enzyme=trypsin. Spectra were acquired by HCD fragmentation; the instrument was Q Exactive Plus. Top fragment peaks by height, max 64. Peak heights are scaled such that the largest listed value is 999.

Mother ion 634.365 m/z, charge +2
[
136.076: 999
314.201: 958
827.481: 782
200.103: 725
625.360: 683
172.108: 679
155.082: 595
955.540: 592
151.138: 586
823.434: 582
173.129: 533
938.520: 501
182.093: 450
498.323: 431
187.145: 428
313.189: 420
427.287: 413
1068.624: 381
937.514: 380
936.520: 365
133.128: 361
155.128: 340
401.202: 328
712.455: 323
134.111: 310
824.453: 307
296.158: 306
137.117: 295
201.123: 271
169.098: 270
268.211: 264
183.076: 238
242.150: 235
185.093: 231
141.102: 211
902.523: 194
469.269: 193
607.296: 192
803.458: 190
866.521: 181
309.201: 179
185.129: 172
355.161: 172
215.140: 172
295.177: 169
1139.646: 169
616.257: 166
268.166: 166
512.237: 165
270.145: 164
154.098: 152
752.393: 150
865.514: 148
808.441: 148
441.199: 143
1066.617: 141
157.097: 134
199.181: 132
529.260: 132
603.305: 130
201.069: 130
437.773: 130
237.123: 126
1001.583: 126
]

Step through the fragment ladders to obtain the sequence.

Precursor at m/z 634.365 and 2+, hence neutral mass 1266.715 Da.

Stepping through the y ions from the C-terminus, beginning from water plus a proton (19.018):
y1 151.138: +132.120 = K(+4.03)
y2 314.201: +163.063 = Y
y3 427.287: +113.086 = L/I
y4 498.323: +71.036 = A
y6 712.455: +214.132 = possibly L/I + T
y7 827.481: +115.026 = D
y8 955.540: +128.059 = Q
y9 1068.624: +113.084 = L/I
Delta (MH+ - last y): 199.10 = possibly A + Q

b ladder, read from the N-terminal end, beginning with a proton (1.007):
b2 200.103: +199.096 = possibly A + Q
b3 313.189: +113.086 = L/I

From these steps alone: <199.096>LQD<214.132>ALYK[+4.0251]. Each L may be isoleucine.

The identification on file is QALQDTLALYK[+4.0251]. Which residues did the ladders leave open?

199.096 Da is QA, whose residues add up to 199.096.
214.132 Da is TL, whose residues add up to 214.132.
Whole peptide: calculated 1266.712 Da, measured 1266.715.

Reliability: high
Fragment annotation: 133.128 is y1-H2O, 134.111 is y1-NH3, 136.076 is Y immonium, 151.138 is y1, 172.108 is a2, 182.093 is b2-H2O, 183.076 is b2-NH3, 185.129 is internal-AL, 187.145 is internal-TL-CO, 200.103 is b2, 215.140 is internal-TL, 242.150 is internal-LQ, 295.177 is b3-H2O, 296.158 is b3-NH3, 313.189 is b3, 314.201 is y2, 401.202 is internal-DTLA, 427.287 is y3, 469.269 is y8-H2O++, 498.323 is y4, 625.360 is precursor-H2O++, 712.455 is y6, 752.393 is b7-H2O, 823.434 is b8-H2O, 827.481 is y7, 936.520 is b9-H2O, 938.520 is y8-NH3, 955.540 is y8, 1068.624 is y9